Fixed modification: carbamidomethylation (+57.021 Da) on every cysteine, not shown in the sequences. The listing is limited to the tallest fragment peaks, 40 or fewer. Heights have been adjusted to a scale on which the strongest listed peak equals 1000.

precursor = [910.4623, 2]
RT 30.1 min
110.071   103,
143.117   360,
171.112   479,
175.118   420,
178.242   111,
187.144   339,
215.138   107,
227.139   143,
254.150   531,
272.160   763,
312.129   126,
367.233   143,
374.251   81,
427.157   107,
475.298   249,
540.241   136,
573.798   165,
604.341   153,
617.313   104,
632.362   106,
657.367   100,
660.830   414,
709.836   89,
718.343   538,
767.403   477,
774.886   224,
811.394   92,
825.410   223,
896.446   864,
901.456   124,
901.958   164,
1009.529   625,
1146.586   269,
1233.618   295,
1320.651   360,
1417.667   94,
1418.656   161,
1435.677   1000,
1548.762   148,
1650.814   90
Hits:
  GITIN(+0.98)SSHIEYETAKR (99%)
Precursor mass error: -0.6 ppm
Intensity explained: 94%
From protein: Elongation factor Tu (tuf, A0A2A6EK37)
Position in protein: 62-77
Precursor neutral mass: 1818.910 Da
Matched peaks: 110.071 is Imm-H, 143.117 is a2, 171.112 is b2, 175.118 is y1, 187.144 is internal IT-CO, 215.138 is internal IT, 254.150 is b3-H2O, 272.160 is b3, 312.129 is internal SSH, 367.233 is b4-H2O, 374.251 is y3, 427.157 is internal N(+0.98)SSH, 475.298 is y4, 573.798 is y9²⁺, 604.341 is y5, 617.313 is y10²⁺, 660.830 is y11²⁺, 709.836 is y12-NH3²⁺, 718.343 is y12²⁺, 767.403 is y6, 774.886 is y13²⁺, 811.394 is b8, 825.410 is y14²⁺, 896.446 is y7, 901.456 is prec-H2O²⁺, 901.958 is prec-H2O²⁺ M+1, 1009.529 is y8, 1146.586 is y9, 1233.618 is y10, 1320.651 is y11, 1417.667 is y12-H2O, 1418.656 is y12-NH3, 1435.677 is y12, 1548.762 is y13

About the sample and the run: The origin of the sample is Prevotella intermedia ATCC 25611 = DSM 20706. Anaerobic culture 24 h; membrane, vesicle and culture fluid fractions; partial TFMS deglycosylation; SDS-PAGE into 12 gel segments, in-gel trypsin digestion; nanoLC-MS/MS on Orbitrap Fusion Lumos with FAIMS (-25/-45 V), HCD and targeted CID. Experimental condition: strain: ATCC 25611; medium: brain-heart infusion and tryptic soy broth with hemin, vitamin K and cysteine; time: 24 h growth. The proteins were cleaved with trypsin. Mass spectrometer: Orbitrap Fusion Lumos.